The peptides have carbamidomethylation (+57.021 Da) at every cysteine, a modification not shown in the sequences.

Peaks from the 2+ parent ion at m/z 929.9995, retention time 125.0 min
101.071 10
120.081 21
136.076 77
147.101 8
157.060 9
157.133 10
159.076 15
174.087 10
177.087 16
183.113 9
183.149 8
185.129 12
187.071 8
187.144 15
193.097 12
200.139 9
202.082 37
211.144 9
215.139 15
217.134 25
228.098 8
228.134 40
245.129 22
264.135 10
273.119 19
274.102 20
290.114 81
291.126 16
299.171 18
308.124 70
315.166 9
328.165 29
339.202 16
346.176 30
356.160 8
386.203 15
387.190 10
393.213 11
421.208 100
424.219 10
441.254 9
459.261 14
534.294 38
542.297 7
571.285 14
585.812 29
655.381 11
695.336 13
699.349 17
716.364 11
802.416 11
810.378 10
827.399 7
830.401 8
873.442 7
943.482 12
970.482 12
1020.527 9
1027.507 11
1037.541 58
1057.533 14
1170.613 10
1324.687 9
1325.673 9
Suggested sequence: LTPFTIQENLNLALNSA - highly likely, 90%
PTMs: none
Calculated monoisotopic mass: 1857.9836 Da
Taxon: Homo sapiens
Measured neutral mass: 1857.984 Da
Cleavage: one end was not made by the enzyme
Residues the ladder does not order: L1-T2, P3-F4, T5-L14, S16-A17
Fragment matches: 101.071 imm(Q), 120.081 imm(F), 159.076 y2-H2O, 177.087 y2, 187.144 a2, 215.139 b2, 273.119 y3-H2O, 274.102 y3-NH3, 291.126 y3, 386.203 y4-H2O, 387.190 y4-NH3, 441.254 b4-H2O, 459.261 b4, 542.297 b5-H2O, 655.381 b6-H2O, 1027.507 b9-NH3

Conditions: Species in the dataset: Mycobacterium tuberculosis and Homo sapiens. Sample conditions: extract: FASP tryptic digest. Enzymatic digestion was performed using trypsin. Which instrument and fragmentation? Q Exactive and HCD.